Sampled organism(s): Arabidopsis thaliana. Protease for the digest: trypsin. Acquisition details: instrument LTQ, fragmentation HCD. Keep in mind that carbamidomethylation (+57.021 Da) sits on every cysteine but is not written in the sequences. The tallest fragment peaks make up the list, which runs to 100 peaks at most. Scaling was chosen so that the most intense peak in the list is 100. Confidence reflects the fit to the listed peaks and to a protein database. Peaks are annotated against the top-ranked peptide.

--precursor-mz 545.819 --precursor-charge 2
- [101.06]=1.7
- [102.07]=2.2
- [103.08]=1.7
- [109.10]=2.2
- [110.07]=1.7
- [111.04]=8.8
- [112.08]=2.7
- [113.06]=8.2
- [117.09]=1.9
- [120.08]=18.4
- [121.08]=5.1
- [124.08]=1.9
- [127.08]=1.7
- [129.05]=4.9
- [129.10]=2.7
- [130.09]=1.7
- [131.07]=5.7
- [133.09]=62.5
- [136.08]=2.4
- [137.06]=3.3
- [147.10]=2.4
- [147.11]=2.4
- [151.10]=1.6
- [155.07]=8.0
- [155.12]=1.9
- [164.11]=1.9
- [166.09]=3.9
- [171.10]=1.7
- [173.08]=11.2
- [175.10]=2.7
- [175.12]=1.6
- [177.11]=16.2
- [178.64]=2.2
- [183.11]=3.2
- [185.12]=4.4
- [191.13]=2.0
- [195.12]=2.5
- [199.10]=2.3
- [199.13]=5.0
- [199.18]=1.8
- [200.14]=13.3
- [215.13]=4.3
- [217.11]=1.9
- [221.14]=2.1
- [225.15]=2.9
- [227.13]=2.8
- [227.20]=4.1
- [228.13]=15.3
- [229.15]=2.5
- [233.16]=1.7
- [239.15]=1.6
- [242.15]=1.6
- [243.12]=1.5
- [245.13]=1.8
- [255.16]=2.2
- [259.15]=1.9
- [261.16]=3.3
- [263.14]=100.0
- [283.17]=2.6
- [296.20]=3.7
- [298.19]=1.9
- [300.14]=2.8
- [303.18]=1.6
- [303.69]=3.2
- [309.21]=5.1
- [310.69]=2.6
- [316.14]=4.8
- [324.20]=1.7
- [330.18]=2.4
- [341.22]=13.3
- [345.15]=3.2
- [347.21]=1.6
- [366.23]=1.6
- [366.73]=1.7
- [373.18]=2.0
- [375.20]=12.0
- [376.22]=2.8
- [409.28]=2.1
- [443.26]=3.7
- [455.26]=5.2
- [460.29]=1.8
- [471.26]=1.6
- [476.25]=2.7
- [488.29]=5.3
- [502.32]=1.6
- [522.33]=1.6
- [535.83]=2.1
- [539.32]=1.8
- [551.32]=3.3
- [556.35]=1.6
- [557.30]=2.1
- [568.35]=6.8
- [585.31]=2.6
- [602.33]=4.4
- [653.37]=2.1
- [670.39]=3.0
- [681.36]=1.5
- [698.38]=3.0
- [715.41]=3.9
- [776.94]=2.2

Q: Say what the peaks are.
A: {"120.08": "imm F", "166.09": "y1", "200.14": "a2", "228.13": "b2", "263.14": "y2", "341.22": "b3", "375.20": "int. NLF", "455.26": "b4", "488.29": "int. INLF", "551.32": "b5-NH3", "568.35": "b5", "698.38": "b6-NH3", "715.41": "b6"}

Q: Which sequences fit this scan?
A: NLINLFIPF, 0.99

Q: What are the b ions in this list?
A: b2, b3, b4, b5 and b6.

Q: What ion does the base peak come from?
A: The peak at m/z 263.14 is the ion y2, which here means the last 2 residues (PF), charge 1+.

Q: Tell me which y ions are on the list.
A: y1 and y2.

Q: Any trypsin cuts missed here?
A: No missed sites.